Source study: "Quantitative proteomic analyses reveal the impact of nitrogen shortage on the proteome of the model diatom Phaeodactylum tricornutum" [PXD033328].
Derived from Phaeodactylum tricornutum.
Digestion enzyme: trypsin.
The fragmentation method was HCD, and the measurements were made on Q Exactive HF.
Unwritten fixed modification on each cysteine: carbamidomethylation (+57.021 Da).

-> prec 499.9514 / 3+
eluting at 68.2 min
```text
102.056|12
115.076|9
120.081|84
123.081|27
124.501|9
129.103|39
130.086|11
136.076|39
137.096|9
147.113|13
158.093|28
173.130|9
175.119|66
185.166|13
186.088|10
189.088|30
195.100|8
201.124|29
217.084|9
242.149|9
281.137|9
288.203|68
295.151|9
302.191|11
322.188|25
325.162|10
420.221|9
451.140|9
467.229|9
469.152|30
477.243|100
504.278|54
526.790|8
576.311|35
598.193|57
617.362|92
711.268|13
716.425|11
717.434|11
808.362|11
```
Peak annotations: y1 +R = 175.119, y2 +I = 288.203, y4 +SE = 504.278, y5 +I = 617.362, y6 +V = 716.425, b2 +QL = 242.149, y1-NH3 = 158.093, b4-NH3 = 467.229, imm. E = 102.056
Peptide matches:
  QLNQANLVISEIR [high]
PTMs: none
Elemental formula: C64H112N20O21
Mass error: +0.9 ppm
Matched intensity: 33%
Protein match: ATP synthase subunit b, chloroplastic (atpF, A0T0E9)
Location: 81-93
Species: Phaeodactylum tricornutum
Neutral mass: 1496.832 Da